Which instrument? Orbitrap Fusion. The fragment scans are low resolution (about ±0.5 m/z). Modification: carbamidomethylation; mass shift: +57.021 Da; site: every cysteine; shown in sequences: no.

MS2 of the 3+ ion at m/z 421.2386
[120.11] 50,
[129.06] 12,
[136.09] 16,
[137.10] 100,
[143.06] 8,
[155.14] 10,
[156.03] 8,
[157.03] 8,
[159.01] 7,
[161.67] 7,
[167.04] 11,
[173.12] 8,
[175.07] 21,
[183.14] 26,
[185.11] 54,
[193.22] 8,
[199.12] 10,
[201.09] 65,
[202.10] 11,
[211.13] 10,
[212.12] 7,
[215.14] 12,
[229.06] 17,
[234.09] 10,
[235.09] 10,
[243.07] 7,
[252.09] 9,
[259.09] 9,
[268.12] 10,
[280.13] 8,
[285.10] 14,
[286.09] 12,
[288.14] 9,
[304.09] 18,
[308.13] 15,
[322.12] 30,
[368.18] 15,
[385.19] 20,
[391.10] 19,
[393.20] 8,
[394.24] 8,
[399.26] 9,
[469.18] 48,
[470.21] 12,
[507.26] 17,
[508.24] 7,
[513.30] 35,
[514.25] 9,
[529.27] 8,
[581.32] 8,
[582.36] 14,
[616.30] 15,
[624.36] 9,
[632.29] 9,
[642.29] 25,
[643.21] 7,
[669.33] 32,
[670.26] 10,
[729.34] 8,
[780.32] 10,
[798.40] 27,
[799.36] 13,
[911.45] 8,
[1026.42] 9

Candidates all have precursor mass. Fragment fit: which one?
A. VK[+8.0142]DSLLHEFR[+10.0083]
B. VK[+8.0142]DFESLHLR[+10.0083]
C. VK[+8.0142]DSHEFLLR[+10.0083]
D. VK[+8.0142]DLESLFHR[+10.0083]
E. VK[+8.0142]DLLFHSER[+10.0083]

Choose D, VK[+8.0142]DLESLFHR[+10.0083].

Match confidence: almost certain
Matched peaks:
185.11 → y1
120.11 → imm(F)
469.18 → y3
669.33 → y5
322.12 → y2
798.40 → y6
582.36 → y4
799.36 → y6 isotope
470.21 → y3 isotope
167.04 → y1-H2O
235.09 → y3++
670.26 → y5 isotope
1026.42 → y8
288.14 → b5-H2O++
911.45 → y7
161.67 → y2++